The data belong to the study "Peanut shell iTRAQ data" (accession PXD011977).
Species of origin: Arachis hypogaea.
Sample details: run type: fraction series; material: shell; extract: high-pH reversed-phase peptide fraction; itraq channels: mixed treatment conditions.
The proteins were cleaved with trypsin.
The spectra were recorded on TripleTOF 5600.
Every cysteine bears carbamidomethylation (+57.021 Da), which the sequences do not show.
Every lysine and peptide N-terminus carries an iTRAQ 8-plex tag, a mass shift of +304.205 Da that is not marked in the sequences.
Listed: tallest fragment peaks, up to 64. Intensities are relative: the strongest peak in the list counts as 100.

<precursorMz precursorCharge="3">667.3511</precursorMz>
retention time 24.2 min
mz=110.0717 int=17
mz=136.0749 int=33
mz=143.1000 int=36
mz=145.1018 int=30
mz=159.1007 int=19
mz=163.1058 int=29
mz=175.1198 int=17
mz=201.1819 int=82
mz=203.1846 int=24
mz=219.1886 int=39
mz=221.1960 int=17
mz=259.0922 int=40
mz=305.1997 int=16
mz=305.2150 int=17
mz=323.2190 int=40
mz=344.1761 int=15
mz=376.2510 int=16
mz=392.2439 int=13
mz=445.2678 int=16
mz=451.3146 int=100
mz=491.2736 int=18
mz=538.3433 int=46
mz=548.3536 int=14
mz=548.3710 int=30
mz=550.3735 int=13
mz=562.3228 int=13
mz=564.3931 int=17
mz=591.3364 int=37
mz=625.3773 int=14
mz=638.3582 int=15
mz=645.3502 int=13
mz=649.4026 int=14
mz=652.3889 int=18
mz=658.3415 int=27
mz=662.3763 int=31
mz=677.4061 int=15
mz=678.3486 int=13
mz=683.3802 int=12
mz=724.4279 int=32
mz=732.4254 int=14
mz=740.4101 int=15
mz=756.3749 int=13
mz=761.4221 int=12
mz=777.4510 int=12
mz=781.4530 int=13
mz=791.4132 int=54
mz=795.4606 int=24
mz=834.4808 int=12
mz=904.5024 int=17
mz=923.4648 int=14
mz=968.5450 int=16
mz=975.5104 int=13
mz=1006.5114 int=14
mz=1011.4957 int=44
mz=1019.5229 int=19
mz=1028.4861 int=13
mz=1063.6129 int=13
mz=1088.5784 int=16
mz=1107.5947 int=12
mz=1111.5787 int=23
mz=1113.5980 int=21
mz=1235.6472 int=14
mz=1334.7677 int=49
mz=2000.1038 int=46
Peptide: SAQAEIDSVAWSK
ID confidence: near certain, 99%
Other candidates: none in contention
Modified residues: only the fixed ones
Formula: C74[13C]14H142N22[15N]2O28
Precursor mass error: -26.0 ppm
Intensity explained: 30%
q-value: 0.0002
Order taken from the database: A2-Q3, S8-V9
Peak labels: y1 = 451.3146, y2 = 538.3433, y3 = 724.4279, y4 = 795.4606, y6(2+) = 491.2736, b1 = 392.2439, b3 = 591.3364, b4 = 662.3763, b5 = 791.4132, b6 = 904.5024, b7 = 1019.5229, y4-18 = 777.4510, b2-18 = 445.2678, b4-17 = 645.3502, b8-18 = 1088.5784, intact tag = 305.2150